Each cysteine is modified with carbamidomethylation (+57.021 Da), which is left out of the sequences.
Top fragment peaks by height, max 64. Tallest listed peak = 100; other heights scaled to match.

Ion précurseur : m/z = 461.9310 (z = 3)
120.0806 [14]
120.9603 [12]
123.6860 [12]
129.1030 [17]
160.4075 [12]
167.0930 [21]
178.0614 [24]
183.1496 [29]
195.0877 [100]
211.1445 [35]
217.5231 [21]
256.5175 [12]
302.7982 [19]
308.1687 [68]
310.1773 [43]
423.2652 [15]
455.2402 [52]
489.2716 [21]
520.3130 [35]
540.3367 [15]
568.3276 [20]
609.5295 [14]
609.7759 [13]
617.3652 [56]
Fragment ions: 195.0877 (b2+), 308.1687 (b3+), 617.3652 (y5+), 455.2402 (b4+), 310.1773 (y2+), 211.1445 (int. PL), 520.3130 (y4+), 183.1496 (int. PL-CO), 167.0930 (a2+), 568.3276 (b5+), 129.1030 (y1-H2O+), 423.2652 (y3+), 120.0806 (immonium F)
Hits:
1) GHIFIAQPPLYK (0.99)
Molecular formula: C68H102N16O15
Calculated mass: 1382.7711 Da
Precursor mass error: +0.1 ppm
Explained intensity: 74%
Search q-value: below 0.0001
Protein's organism: Proteus mirabilis

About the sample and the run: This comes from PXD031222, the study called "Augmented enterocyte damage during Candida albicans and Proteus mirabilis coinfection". The study's record names Candida albicans and Proteus mirabilis HI4320. Sample details: strain: HI4320; medium: KBM cell culture medium; treatment: none (unconditioned medium); time: 5 h. Proteins were proteolysed with trypsin. The instrument was Q Exactive HF.